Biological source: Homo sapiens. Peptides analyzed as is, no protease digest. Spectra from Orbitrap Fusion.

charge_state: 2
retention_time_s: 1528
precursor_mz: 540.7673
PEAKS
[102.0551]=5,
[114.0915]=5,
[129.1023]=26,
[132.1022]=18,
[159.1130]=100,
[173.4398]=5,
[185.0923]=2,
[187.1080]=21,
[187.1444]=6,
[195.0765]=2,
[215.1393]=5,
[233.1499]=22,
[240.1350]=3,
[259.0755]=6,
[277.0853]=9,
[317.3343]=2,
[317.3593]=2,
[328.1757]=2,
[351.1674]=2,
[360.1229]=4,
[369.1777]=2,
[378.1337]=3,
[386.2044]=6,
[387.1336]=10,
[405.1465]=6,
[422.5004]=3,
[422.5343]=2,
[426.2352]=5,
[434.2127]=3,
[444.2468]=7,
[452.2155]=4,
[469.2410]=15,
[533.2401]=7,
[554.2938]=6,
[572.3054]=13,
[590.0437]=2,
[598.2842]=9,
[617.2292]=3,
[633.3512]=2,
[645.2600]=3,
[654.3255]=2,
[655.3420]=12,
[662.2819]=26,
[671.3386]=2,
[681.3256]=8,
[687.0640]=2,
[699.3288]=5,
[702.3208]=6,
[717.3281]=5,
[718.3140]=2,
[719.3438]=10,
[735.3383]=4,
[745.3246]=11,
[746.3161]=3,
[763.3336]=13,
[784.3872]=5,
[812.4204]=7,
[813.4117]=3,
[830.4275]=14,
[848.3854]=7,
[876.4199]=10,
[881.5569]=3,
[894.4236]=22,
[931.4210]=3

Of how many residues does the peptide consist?
Number of residues: 9.

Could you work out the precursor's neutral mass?
1079.520 Da, from (m/z − 1.00728) × 2.

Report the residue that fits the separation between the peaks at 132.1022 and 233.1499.
Between the peaks lies a gap of 101.0477, matching threonine (T), for which the residue mass is 101.0477.

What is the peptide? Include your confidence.
SVKEQM(ox)ETI 99%

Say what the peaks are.
132.1022 y1
233.1499 y2
894.4236 y7
187.1080 b2
444.2468 b4
572.3054 b5
719.3438 b6
848.3854 b7
114.0915 y1-H2O
215.1393 y2-H2O
830.4275 y7-CH4SO
876.4199 y7-H2O
426.2352 b4-H2O
554.2938 b5-H2O
655.3420 b6-CH4SO
702.3208 b6-NH3
351.1674 b6-H2O^2
784.3872 b7-CH4SO
931.4210 b8-H2O
159.1130 a2
259.0755 int(M(ox)E-H2O)
277.0853 int(M(ox)E)
360.1229 int(M(ox)ET-H2O)
378.1337 int(M(ox)ET)
386.2044 int(KEQ)
387.1336 int(EQM(ox)-H2O)
405.1465 int(EQM(ox))
533.2401 int(KEQM(ox))
102.0551 immonium E